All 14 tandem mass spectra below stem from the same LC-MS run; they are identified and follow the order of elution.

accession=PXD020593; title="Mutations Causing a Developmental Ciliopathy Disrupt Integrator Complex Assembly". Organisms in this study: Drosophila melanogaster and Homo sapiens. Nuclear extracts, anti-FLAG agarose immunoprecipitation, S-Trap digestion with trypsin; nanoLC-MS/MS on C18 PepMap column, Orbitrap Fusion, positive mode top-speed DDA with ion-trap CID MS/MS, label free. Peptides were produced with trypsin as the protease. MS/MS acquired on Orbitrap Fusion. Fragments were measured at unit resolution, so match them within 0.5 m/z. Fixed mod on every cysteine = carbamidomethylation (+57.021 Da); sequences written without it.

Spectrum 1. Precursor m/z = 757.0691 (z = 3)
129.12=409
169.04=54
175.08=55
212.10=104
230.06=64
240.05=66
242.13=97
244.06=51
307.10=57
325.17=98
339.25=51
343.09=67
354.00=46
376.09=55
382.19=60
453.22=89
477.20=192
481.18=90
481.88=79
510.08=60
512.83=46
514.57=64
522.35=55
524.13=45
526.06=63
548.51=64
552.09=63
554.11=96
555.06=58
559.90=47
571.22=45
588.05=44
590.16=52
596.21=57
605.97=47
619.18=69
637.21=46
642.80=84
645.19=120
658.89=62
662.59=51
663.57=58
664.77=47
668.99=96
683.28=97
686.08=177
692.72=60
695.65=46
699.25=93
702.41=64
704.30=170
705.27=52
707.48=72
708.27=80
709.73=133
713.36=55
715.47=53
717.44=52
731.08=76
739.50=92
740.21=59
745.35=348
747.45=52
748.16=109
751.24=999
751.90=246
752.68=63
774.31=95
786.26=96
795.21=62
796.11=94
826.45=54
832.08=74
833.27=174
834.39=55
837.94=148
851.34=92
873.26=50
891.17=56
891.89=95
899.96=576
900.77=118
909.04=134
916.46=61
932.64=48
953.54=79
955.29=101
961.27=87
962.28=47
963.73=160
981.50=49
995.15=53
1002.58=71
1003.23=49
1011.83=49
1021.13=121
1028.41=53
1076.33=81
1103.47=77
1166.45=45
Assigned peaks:
175.08,y1
212.10,b2-H2O
230.06,b2
325.17,b3-H2O
343.09,b3
376.09,y4
453.22,b4-H2O
477.20,y5
481.18,y9²⁺
590.16,y6
699.25,b20³⁺
702.41,y13²⁺
704.30,y7
705.27,y7 13C
751.24,precursor-H2O³⁺
774.31,b14-H2O²⁺
833.27,y8
834.39,y8 13C
851.34,y16²⁺
899.96,y17²⁺
961.27,y9
962.28,y9 13C
1076.33,y10
Best candidate: QTLKPLQGNVNDKENLTGSGR
Assignment confidence: secure
Modifications: none
Mass error: +1.4 ppm
Matched intensity: 35%
Stretches of unproven order: Q1-T2, L6-G8, N9-N11, G18-G20

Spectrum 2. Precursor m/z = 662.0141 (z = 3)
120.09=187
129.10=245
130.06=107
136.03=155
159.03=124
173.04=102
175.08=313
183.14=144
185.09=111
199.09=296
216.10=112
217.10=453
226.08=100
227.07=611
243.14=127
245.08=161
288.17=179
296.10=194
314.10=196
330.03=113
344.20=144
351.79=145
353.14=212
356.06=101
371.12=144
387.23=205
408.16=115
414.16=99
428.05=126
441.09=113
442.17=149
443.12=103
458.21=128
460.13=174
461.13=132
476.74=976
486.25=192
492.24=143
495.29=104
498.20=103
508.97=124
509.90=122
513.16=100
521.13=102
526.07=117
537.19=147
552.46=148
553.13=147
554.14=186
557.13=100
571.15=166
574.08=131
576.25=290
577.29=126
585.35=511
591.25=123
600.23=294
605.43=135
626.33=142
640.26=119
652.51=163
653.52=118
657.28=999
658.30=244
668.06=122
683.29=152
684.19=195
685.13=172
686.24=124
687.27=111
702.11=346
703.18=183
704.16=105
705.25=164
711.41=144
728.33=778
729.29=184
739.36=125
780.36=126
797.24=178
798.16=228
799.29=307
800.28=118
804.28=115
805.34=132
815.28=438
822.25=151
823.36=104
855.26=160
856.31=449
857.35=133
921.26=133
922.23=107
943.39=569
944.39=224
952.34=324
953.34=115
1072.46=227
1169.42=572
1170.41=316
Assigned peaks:
175.08,y1
217.10,a2
227.07,b2-H2O
245.08,b2
288.17,y2
387.23,y3
460.13,b5
486.25,y4
521.13,b10²⁺
557.13,b6-NH3
574.08,b6
585.35,y12²⁺
600.23,y5
640.26,y6-NH3
657.28,y6
658.30,y6 13C
702.11,b7
703.18,b7 13C
728.33,y7
729.29,y7 13C
797.24,b8-H2O
799.29,y8 or b17²⁺
815.28,b8
856.31,y9
857.35,y9 13C
943.39,y10
944.39,y10 13C
1072.46,y11
1169.42,y12
1170.41,y12 13C
Best candidate: MLSGANQLPESGAAGNVVIR
Assignment confidence: secure
Modifications: none
Mass error: -0.1 ppm
Matched intensity: 47%
Stretches of unproven order: M1-L2, S3-A5, G12-A13

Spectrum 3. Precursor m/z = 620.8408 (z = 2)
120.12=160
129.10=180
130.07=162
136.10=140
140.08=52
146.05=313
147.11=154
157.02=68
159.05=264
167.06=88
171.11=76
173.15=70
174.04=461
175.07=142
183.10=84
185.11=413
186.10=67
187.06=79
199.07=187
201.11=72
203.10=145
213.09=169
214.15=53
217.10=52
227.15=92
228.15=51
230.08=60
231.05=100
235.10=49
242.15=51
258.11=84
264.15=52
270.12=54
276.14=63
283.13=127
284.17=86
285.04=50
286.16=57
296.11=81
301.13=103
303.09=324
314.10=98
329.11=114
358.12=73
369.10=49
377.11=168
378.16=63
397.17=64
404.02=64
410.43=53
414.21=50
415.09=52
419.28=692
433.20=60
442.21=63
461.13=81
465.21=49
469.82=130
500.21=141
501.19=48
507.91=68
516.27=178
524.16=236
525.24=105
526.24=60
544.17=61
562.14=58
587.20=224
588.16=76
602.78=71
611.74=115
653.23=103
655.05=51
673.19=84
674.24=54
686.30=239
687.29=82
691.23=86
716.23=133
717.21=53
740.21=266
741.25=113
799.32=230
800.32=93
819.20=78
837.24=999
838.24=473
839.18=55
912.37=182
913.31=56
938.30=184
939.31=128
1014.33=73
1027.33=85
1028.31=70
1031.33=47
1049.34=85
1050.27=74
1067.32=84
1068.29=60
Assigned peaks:
157.02,y1-H2O
175.07,y1
230.08,b3
301.13,a4
329.11,b4
414.21,a5
442.21,b5
500.21,y4
501.19,y4 13C
587.20,y5
588.16,y5 13C
611.74,precursor-H2O²⁺
686.30,y6
687.29,y6 13C
799.32,y7
800.32,y7 13C
912.37,y8
913.31,y8 13C
Best candidate: GDGVILVSPPMR
Assignment confidence: probable
Modifications: none
Mass error: +2.0 ppm
Matched intensity: 16%
Stretches of unproven order: G1-G3, P9-M11

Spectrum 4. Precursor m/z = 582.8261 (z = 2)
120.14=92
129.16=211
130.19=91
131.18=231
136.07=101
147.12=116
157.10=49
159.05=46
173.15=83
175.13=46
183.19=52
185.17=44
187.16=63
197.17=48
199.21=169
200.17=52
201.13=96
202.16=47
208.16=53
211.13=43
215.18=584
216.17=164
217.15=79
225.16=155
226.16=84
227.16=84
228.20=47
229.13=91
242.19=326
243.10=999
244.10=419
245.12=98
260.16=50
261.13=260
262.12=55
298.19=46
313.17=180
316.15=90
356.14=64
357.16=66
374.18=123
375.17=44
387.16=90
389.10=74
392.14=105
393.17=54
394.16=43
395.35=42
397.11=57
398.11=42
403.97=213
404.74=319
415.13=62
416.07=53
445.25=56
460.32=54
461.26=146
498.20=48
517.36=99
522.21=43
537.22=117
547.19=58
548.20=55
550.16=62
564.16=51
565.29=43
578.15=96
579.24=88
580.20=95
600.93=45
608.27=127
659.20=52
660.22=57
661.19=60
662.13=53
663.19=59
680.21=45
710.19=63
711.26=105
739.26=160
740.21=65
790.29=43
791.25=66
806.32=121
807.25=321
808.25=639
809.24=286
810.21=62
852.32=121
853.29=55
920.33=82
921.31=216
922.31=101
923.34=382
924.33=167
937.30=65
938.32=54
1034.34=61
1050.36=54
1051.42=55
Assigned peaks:
129.16,y1-H2O
136.07,Imm-Y
147.12,y1
225.16,b2-NH3
242.19,b2
243.10,y2-H2O
261.13,y2
313.17,b3
356.14,y3-H2O
357.16,y3-NH3
374.18,y3
375.17,y3 13C
537.22,y4
608.27,y5
739.26,y6
740.21,y6 13C
791.25,b7
852.32,y7
853.29,y7 13C
923.34,y8
924.33,y8 13C
1051.42,y9
Best candidate: LQALMAYLNK
Assignment confidence: secure
Modifications: none
Mass error: +0.3 ppm
Matched intensity: 33%
Stretches of unproven order: none

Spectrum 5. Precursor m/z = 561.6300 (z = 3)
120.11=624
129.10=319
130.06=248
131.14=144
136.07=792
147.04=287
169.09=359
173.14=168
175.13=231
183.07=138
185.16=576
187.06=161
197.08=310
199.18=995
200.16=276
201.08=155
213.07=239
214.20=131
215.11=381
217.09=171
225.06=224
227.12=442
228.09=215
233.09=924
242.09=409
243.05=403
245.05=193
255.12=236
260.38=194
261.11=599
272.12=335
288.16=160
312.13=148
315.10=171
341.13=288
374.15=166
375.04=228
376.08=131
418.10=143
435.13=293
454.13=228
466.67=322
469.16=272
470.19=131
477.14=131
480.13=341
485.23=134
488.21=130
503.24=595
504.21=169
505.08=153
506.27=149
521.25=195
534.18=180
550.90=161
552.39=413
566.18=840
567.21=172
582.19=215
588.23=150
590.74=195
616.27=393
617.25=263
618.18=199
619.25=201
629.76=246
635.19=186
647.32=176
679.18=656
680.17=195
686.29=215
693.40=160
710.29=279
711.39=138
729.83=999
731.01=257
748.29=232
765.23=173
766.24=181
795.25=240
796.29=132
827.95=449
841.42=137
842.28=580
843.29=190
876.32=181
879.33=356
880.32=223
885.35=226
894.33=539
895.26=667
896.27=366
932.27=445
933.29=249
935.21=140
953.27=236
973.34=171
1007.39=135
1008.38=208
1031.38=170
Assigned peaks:
136.07,Imm-Y
175.13,y1
225.06,b2-NH3
242.09,b2
272.12,y2
341.13,b3
435.13,y3
454.13,b4
503.24,b8²⁺
566.18,y4
567.21,y4 13C
582.19,b5
679.18,y5
680.17,y5 13C
710.29,b6
711.39,b6 13C
841.42,b7
842.28,y6
843.29,y6 13C
973.34,y7
Best candidate: LQVLQQMYIMYPR
Assignment confidence: secure
Modifications: none
Mass error: -0.1 ppm
Matched intensity: 24%
Stretches of unproven order: L1-Q2

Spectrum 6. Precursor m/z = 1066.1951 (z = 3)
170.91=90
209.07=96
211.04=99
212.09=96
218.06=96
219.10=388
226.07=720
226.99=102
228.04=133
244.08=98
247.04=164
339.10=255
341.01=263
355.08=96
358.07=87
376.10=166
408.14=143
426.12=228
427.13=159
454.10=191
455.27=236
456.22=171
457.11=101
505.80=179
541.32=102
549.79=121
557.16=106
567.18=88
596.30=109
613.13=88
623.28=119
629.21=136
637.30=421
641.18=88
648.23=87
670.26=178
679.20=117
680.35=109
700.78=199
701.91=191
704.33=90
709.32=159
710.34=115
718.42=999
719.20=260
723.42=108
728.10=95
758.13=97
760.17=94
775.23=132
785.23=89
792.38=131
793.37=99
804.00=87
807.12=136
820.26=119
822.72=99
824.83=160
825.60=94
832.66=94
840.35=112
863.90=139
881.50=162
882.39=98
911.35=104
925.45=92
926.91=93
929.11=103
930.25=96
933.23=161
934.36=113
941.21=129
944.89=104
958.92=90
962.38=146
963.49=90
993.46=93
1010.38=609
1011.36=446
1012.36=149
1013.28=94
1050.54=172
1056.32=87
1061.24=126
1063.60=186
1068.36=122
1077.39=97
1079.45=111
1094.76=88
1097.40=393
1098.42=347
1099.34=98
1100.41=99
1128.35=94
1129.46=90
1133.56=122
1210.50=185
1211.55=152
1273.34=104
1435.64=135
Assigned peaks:
218.06,y2
219.10,a2
247.04,b2
355.08,y3
505.80,y9²⁺
557.16,y5
670.26,y6
718.42,y13²⁺
785.23,y7
824.83,b14²⁺
881.50,b15²⁺
944.89,y17²⁺
1010.38,y9
1011.36,y9 13C
1050.54,b18²⁺ or y19-H2O²⁺
1079.45,b9 or y10-H2O
1097.40,y10
1098.42,y10 13C
1133.56,b20-H2O²⁺
1210.50,y11
1211.55,y11 13C
1435.64,y13
Best candidate: DMEPLGWIHTQPNELPQLSPQDITTHAK
Assignment confidence: secure
Modifications: none
Mass error: -0.8 ppm
Matched intensity: 34%
Stretches of unproven order: D1-M2, E3-Q11, P12-E14, P16-Q17, P20-Q21, A27-K28

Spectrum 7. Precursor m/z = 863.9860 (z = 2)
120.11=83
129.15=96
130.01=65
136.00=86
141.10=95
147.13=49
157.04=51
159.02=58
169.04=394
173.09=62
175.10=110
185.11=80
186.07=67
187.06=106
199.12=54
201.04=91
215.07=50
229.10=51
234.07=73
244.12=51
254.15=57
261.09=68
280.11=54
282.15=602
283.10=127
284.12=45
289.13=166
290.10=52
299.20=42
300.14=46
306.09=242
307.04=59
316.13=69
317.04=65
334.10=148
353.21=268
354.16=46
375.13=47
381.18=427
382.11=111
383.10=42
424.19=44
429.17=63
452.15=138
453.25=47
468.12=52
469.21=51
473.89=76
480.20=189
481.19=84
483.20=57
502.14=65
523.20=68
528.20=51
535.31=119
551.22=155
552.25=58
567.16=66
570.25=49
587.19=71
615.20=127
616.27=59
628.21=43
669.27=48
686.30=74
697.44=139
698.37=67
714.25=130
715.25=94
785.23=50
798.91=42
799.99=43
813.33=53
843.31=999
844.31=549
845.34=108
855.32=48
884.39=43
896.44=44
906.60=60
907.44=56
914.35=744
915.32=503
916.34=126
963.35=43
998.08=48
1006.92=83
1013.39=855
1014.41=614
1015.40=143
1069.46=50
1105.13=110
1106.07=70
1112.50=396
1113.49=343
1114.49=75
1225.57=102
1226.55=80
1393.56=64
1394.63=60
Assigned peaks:
120.11,Imm-F
157.04,y1-H2O
175.10,y1
306.09,a2
316.13,b2-H2O
334.10,b2
375.13,y3
429.17,y4-NH3
502.14,b4
587.19,a5
615.20,b5
616.27,b5 13C
628.21,y6-NH3
686.30,a6
697.44,y14²⁺
714.25,b6
813.33,b7
843.31,y8
844.31,y8 13C
884.39,b8
896.44,y9-H2O
914.35,y9
915.32,y9 13C
963.35,b9-H2O
1013.39,y10
1014.41,y10 13C
1112.50,y11
1113.49,y11 13C
1225.57,y12
1226.55,y12 13C
Best candidate: WFPALVVAPTAQATVR
Assignment confidence: secure
Modifications: none
Mass error: +0.5 ppm
Matched intensity: 51%
Stretches of unproven order: W1-F2, P3-A4, P9-A13, T14-V15

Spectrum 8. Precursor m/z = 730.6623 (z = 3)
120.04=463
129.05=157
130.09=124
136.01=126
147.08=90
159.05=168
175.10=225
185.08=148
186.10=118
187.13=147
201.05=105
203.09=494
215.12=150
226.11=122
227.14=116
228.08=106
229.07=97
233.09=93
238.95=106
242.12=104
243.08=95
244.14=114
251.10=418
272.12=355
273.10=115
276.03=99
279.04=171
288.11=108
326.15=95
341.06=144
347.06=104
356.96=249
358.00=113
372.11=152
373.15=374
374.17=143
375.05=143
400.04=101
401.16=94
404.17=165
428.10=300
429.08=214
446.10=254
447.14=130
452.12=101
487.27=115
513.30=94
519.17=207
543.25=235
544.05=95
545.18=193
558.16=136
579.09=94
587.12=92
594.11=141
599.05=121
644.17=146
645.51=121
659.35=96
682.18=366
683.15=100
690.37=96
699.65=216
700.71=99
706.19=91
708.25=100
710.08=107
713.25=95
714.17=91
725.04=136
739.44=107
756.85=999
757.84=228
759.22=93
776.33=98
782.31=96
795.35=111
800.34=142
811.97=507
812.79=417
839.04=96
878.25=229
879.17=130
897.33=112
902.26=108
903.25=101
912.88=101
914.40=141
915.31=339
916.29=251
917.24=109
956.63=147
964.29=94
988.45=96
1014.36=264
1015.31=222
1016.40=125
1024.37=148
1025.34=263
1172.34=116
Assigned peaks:
120.04,Imm-F
175.10,y1
251.10,a2
279.04,b2
594.11,y5
644.17,y10²⁺
708.25,y11²⁺
713.25,y6-H2O
756.85,y12²⁺
811.97,y13-H2O²⁺
878.25,y7
879.17,y7 13C
956.63,y16²⁺
1025.34,y8
1172.34,y9
Best candidate: FMTGIQPQDFFFHCMAGR
Assignment confidence: secure
Modifications: only the fixed ones
Mass error: +0.3 ppm
Matched intensity: 24%
Stretches of unproven order: F1-M2, T3-Q6, F12-H13, C14-G17

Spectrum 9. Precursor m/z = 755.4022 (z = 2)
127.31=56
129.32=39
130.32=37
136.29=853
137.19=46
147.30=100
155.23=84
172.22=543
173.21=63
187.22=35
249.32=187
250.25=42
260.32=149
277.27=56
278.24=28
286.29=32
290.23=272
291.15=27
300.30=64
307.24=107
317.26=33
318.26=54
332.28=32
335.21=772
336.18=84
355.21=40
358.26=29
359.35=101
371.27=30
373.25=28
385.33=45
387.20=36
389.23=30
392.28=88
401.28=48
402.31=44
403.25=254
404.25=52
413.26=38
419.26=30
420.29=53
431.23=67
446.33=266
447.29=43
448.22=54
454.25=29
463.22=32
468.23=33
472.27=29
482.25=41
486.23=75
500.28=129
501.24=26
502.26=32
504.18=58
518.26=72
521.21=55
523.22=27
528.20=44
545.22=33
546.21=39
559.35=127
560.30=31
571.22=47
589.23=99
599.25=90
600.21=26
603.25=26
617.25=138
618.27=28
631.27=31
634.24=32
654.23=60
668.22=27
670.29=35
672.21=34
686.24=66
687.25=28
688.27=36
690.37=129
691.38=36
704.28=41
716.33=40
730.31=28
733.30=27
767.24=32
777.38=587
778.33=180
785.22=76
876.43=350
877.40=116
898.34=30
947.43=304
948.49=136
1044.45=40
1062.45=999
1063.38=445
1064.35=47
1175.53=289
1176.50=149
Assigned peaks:
136.29,Imm-Y
147.30,y1
155.23,b2-NH3
172.22,b2
260.32,y2
307.24,a3
335.21,b3
359.35,y3
420.29,a4
431.23,b4-NH3
446.33,y4
447.29,y4 13C
448.22,b4
545.22,b5-H2O
546.21,b5-NH3
559.35,y5
560.30,y5 13C
617.25,b6-NH3
618.27,b6-NH3 13C
634.24,b6
690.37,y6
691.38,y6 13C
716.33,b7-NH3
733.30,b7
777.38,y7
778.33,y7 13C
876.43,y8
877.40,y8 13C
947.43,y9
948.49,y9 13C
1044.45,y10-H2O
1062.45,y10
1063.38,y10 13C
1175.53,y11
1176.50,y11 13C
Best candidate: GNYIDAVSMLSVLK
Assignment confidence: secure
Modifications: none
Mass error: -0.7 ppm
Matched intensity: 68%
Stretches of unproven order: G1-N2

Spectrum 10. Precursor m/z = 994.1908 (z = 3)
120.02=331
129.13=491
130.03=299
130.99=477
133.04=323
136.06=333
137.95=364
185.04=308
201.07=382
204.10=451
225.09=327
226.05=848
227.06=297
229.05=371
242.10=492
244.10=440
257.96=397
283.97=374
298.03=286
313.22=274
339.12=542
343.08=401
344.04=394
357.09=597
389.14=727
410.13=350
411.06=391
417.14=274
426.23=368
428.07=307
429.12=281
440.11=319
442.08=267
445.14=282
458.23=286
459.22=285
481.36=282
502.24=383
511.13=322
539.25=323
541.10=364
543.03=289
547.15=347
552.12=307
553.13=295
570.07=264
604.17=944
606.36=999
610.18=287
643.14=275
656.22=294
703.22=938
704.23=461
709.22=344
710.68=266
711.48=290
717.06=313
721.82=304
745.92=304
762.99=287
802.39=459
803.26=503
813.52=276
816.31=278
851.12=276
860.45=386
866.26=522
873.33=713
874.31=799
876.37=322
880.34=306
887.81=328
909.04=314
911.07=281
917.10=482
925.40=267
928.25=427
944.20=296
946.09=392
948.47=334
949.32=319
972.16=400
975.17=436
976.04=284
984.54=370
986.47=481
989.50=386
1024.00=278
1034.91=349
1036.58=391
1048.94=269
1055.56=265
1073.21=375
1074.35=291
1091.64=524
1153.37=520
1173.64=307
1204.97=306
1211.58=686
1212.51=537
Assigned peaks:
120.02,Imm-F
204.10,y2
242.10,b2
357.09,b3
428.07,b4
547.15,y6
604.17,y7
703.22,y8
704.23,y8 13C
711.48,y15-H2O²⁺
802.39,y9
873.33,y10
876.37,b8
925.40,b17-NH3²⁺ or b17-H2O²⁺
975.17,y19²⁺
986.47,y11
1153.37,y23²⁺
1211.58,y13
1212.51,y13 13C
Best candidate: LQDAFTSLGVHMQLDLPQIAVVGGQSAGK
Assignment confidence: secure
Modifications: none
Mass error: +0.6 ppm
Matched intensity: 24%
Stretches of unproven order: L1-Q2, F5-T6, S7-L8, G9-V10, H11-L16, P17-Q18, G24-A27, G28-K29

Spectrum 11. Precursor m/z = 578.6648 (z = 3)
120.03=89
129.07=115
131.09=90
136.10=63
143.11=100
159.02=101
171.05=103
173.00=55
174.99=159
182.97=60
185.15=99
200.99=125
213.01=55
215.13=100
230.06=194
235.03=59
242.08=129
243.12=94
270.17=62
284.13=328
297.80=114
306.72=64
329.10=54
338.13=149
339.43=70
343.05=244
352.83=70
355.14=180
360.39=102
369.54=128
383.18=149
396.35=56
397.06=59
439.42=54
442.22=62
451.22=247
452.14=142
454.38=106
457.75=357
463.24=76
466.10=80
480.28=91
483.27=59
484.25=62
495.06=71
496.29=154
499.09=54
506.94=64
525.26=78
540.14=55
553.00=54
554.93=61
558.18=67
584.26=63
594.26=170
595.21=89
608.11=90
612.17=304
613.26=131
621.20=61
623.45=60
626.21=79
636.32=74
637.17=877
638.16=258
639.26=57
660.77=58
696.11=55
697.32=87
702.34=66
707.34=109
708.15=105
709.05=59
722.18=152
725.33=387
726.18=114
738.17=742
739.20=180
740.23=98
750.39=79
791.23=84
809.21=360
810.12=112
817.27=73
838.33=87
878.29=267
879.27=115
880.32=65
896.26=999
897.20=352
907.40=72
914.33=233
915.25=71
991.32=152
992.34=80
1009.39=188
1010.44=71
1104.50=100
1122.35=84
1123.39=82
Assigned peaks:
136.10,Imm-Y
171.05,b2
174.99,y1
284.13,b3
338.13,y2
369.54,y6²⁺
383.18,b4
451.22,y3
454.38,b9-H2O²⁺
463.24,b9²⁺
466.10,b5-H2O
484.25,b5
594.26,b6-H2O
595.21,b6-H2O 13C
612.17,b6
613.26,b6 13C
637.17,y5
638.16,y5 13C
697.32,a7
707.34,b7-H2O
725.33,b7
726.18,b7 13C
738.17,y6
739.20,y6 13C
791.23,y7-H2O
809.21,y7
810.12,y7 13C
838.33,b8
896.26,y8
897.20,y8 13C
907.40,b9-H2O
1009.39,y9
1010.44,y9 13C
1122.35,y10
Best candidate: LGLVTQLLSATGELYR
Assignment confidence: secure
Modifications: none
Mass error: +0.1 ppm
Matched intensity: 54%
Stretches of unproven order: L1-G2, G12-E13

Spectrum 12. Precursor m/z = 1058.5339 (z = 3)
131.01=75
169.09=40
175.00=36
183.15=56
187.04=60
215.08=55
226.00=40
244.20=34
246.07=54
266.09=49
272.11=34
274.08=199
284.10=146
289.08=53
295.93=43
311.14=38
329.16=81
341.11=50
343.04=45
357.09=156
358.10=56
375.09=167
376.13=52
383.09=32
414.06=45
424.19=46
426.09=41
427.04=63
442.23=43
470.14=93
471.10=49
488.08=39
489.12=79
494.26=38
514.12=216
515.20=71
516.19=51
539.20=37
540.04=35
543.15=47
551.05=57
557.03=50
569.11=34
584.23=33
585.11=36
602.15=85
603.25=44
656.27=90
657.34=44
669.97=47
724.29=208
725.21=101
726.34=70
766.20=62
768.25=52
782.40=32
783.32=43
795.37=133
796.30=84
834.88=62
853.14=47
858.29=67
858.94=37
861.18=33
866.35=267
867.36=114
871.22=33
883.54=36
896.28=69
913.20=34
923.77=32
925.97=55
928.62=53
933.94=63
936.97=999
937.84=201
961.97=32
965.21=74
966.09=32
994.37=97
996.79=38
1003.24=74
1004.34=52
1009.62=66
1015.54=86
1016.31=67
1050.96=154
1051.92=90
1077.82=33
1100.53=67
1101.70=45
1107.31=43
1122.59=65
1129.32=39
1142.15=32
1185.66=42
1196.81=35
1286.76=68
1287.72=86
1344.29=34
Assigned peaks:
175.00,y1
246.07,a2
274.08,b2
289.08,y3
357.09,b3-H2O
375.09,b3
376.13,b3 13C
470.14,b4-H2O
488.08,b4
514.12,y5
515.20,y5 13C
602.15,b5
603.25,b5 13C
724.29,y7
725.21,y7 13C
768.25,b7-H2O
795.37,y8
796.30,y8 13C
866.35,y9
867.36,y9 13C
1015.54,y18²⁺
1050.96,y19²⁺
1100.53,y20²⁺
Best candidate: LCTLNPSSTVAYFFEVVNQHAAPIPQGGR
Assignment confidence: secure
Modifications: only the fixed ones
Mass error: +1.1 ppm
Matched intensity: 33%
Stretches of unproven order: L1-C2, P6-T9, Y12-H20, P23-I24, P25-Q26

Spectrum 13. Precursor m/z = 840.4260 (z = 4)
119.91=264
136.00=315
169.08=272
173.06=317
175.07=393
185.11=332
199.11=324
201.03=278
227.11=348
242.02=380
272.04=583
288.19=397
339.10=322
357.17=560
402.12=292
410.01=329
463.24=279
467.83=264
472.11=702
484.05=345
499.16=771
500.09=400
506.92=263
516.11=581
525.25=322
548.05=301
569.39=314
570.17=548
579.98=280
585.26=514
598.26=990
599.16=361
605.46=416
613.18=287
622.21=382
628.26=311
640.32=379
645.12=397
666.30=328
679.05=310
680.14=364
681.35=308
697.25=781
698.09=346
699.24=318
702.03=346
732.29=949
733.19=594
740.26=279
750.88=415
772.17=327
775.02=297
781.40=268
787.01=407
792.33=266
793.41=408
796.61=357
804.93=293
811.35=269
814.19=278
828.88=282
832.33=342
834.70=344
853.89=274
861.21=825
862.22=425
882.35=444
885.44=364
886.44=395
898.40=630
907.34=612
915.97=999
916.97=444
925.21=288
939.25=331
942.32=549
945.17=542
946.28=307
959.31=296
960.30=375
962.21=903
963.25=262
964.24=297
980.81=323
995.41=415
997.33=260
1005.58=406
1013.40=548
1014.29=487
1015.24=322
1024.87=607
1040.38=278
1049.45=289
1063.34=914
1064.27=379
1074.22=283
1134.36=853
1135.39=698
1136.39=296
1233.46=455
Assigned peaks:
175.07,y1
199.11,a2
227.11,b2
288.19,y2
402.12,y3
484.05,b4
516.11,y4
585.26,b5
645.12,y5
732.29,y6
861.21,y7
862.22,y7 13C
915.97,y18²⁺
925.21,b8-NH3
942.32,b8
962.21,y8
963.25,y8 13C
1013.40,b9
1063.34,y9
1064.27,y9 13C
1134.36,y10
1135.39,y10 13C
1233.46,y11
Best candidate: LLQETIDEALSDSLPASTAAVVATTESENNIR
Assignment confidence: secure
Modifications: none
Mass error: -1.1 ppm
Matched intensity: 30%
Stretches of unproven order: Q3-E4, I6-E8, L10-L14, P15-V21

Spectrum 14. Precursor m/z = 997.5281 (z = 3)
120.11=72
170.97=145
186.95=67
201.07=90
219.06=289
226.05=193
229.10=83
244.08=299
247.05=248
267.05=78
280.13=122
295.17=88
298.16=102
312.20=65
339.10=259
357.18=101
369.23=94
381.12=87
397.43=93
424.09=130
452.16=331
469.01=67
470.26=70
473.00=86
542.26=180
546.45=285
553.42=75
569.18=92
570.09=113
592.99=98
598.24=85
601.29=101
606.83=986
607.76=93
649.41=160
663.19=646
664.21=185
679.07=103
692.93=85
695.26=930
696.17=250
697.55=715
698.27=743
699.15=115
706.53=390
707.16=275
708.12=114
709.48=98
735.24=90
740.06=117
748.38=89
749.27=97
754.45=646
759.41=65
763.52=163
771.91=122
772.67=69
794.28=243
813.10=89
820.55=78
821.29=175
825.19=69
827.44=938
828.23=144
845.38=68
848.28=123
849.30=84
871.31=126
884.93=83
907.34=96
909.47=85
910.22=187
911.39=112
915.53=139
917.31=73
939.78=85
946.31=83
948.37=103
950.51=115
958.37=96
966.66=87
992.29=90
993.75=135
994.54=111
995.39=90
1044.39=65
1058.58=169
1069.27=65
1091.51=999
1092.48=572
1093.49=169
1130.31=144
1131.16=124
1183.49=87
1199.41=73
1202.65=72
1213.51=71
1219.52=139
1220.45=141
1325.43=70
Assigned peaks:
120.11,Imm-F
226.05,y2-H2O
244.08,y2
247.05,b2
339.10,y3-H2O
357.18,y3
452.16,y4-H2O
470.26,y4
546.45,y10²⁺
598.24,y5
695.26,y6
696.17,y6 13C
794.28,y7
907.34,y8
915.53,y24³⁺
950.51,b16²⁺
1091.51,y10
1092.48,y10 13C
1202.65,y11-NH3
1219.52,y11
Best candidate: DMPPLFNFTEHELSIQPSLVPQLLPK
Assignment confidence: probable
Modifications: none
Mass error: +0.1 ppm
Matched intensity: 30%
Stretches of unproven order: D1-M2, P3-I15, P17-S18, P25-K26